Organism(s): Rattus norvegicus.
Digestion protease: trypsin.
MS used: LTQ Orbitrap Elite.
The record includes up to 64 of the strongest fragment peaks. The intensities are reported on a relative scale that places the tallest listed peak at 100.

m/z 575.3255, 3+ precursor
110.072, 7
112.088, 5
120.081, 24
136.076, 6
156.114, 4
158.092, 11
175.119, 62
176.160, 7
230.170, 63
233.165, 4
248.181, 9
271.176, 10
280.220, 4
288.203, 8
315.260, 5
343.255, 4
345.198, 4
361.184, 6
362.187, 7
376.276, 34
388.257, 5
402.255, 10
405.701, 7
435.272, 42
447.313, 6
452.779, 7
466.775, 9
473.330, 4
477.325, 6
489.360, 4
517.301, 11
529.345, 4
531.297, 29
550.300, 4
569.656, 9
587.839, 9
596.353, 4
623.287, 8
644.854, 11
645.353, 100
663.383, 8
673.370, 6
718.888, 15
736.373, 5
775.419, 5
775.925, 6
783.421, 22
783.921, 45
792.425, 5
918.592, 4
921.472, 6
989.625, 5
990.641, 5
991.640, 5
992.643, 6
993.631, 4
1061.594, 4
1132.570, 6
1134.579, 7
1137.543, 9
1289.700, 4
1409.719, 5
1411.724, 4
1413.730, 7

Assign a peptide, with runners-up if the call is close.
1) (tmt)-K(tmt)SEEEIDFLR (99%)

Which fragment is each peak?
175.119 (y1); 288.203 (y2); 435.272 (y3); 550.300 (y4); 663.383 (y5); 792.425 (y6); 921.472 (y7); 1137.543 (y9); 402.255 (b3^2+); 466.775 (b4^2+); 1061.594 (b5); 531.297 (b5^2+); 587.839 (b6^2+); 1289.700 (b7); 645.353 (b7^2+); 718.888 (b8^2+); 158.092 (y1-NH3); 271.176 (y2-NH3); 569.656 (precursor-NH3^3+); 112.088 (immonium R-NH3); 120.081 (immonium F); 230.170 (cleaved tag)

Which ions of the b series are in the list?
b3, b4, b5, b6, b7 and b8.

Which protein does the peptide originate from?
Eukaryotic translation initiation factor 3 subunit L (Eif3l, A0A8I5ZLD0), residues 264 to 273.